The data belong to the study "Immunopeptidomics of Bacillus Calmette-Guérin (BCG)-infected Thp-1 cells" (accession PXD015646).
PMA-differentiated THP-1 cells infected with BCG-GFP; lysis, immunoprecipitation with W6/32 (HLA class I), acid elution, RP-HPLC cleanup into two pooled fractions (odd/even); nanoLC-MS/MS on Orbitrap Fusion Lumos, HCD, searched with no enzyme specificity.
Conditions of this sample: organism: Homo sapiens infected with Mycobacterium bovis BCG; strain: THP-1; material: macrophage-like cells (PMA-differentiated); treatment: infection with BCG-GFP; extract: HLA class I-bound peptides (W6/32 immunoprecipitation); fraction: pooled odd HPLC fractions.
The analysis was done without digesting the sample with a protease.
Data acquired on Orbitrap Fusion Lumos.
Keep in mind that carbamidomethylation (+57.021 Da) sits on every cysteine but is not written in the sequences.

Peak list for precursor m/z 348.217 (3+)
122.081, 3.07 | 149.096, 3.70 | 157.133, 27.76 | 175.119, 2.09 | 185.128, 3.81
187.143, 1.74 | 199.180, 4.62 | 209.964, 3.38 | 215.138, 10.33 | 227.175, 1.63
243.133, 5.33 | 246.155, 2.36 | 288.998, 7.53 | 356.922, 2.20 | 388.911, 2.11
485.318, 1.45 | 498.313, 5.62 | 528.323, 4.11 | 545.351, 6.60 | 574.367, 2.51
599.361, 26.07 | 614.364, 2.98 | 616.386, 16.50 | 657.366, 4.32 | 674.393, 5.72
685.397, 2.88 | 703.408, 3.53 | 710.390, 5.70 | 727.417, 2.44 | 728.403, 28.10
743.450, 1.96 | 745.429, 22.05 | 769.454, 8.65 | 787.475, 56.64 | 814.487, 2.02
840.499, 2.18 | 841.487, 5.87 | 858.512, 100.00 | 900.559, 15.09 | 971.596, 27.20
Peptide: ALLETIRRA
Confidence in the match: firm
Alternatives: none
Molecular formula: C45H83N15O13
Theoretical neutral mass: 1041.6295 Da
Cleavages seen: 5 of 8
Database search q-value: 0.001
Protein match: G-protein coupled receptor 35 (GPR35, Q9HC97)
Observed mass: 1041.629 Da
Residues whose order the peaks leave open: T5-R7, R8-A9
Peak labels: y2 = 246.155; y5 = 616.386; y6 = 745.429; y7 = 858.512; y8 = 971.596; b2 = 185.128; y4-NH3 = 498.313; y5-NH3 = 599.361; y6-H2O = 727.417; y6-NH3 = 728.403; y7-H2O = 840.499; y7-NH3 = 841.487; a2 = 157.133; internal TI-CO = 187.143; internal LL-CO = 199.180; internal TI = 215.138; internal LL = 227.175; internal LE = 243.133